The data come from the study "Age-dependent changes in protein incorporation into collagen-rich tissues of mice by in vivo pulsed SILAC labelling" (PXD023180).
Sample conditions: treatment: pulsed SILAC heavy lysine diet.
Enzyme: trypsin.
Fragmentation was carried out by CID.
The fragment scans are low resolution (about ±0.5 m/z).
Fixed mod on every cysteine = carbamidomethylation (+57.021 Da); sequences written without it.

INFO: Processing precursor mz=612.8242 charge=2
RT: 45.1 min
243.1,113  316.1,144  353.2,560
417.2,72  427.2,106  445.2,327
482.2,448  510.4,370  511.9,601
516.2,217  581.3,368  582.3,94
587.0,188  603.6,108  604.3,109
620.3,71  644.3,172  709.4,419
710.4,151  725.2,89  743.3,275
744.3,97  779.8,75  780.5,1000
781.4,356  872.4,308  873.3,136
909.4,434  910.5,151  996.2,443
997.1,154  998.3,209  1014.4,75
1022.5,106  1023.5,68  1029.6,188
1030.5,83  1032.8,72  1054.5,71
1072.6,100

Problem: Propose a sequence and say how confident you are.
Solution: SDLEAQVESLK(+6), confident, 99%

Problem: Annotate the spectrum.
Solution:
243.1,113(?)  316.1,144(b3)  353.2,560(y3)
417.2,72(a4)  427.2,106(b4-H2O)  445.2,327(b4)
482.2,448(y4)  510.4,370(?)  511.9,601(y9 2+)
516.2,217(b5)  581.3,368(y5)  582.3,94(y5 13C)
587.0,188(?)  603.6,108(p-H2O 2+)  604.3,109(?)
620.3,71(?)  644.3,172(b6)  709.4,419(y6)
710.4,151(y6 13C)  725.2,89(b7-H2O)  743.3,275(b7)
744.3,97(b7 13C)  779.8,75(?)  780.5,1000(y7)
781.4,356(y7 13C)  872.4,308(b8)  873.3,136(b8 13C)
909.4,434(y8)  910.5,151(y8 13C)  996.2,443(?)
997.1,154(?)  998.3,209(?)  1014.4,75(?)
1022.5,106(y9)  1023.5,68(y9 13C)  1029.6,188(?)
1030.5,83(?)  1032.8,72(?)  1054.5,71(b10-H2O)
1072.6,100(b10)

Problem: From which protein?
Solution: Keratin, type I cuticular Ha1 (Krt31, Q61765), residues 174 to 184; number of other genes with the same peptide: 1.

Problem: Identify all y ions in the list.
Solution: y3, y4, y5, y6, y7, y8 and y9.

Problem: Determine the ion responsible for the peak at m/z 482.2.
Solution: Ion: y4. m/z: 482.2. Corresponds to the last 4 residues (ESLK), charge 1+.

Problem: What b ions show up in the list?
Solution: b3, b4, b5, b6, b7, b8 and b10.